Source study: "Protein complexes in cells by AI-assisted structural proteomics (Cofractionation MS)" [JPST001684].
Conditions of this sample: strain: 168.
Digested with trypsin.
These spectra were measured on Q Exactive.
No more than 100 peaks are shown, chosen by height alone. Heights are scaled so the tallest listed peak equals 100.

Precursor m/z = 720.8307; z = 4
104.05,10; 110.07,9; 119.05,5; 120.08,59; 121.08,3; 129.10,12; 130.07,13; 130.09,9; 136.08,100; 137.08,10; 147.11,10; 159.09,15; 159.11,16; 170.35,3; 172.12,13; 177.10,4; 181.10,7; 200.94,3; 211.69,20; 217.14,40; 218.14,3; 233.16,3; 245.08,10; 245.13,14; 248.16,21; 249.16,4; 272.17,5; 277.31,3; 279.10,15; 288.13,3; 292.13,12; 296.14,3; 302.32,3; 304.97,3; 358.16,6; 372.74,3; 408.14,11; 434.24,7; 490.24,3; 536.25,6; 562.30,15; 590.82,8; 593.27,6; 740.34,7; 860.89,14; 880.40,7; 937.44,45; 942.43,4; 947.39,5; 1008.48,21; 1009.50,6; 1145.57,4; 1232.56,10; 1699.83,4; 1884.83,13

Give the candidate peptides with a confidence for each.
MIYQGFASVYDELMSHAPYDQWTK
Estimated confidence: very high

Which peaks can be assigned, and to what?
104.05: Imm-M
110.07: Imm-H
120.08: Imm-F
121.08: Imm-F 13C
129.10: y1-H2O
130.09: y1-NH3
136.08: Imm-Y
137.08: Imm-Y 13C
147.11: y1
159.09: Imm-W
217.14: a2
218.14: a2 13C
245.08: int. DE
245.13: b2
248.16: y2
249.16: y2 13C
279.10: int. YD
288.13: int. WT
292.13: int. YQ
296.14: int. SHA
358.16: int. DEL
408.14: int. YDE
434.24: y3
536.25: b4
562.30: y4
593.27: b5
740.34: b6
860.89: y14^2
880.40: b8-H2O
937.44: y7
942.43: y15^2
1008.48: y8
1232.56: y10

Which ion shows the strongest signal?
Assignment for m/z 136.08: Imm-Y, i.e. the immonium ion of tyrosine.

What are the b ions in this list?
b2, b4, b5 and b6.

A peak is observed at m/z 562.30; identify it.
That peak, m/z 562.30, is y4: the last 4 residues (QWTK), charge 1+.

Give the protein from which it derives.
Putative methyltransferase YqeM (yqeM, P54458), residues 1 to 24.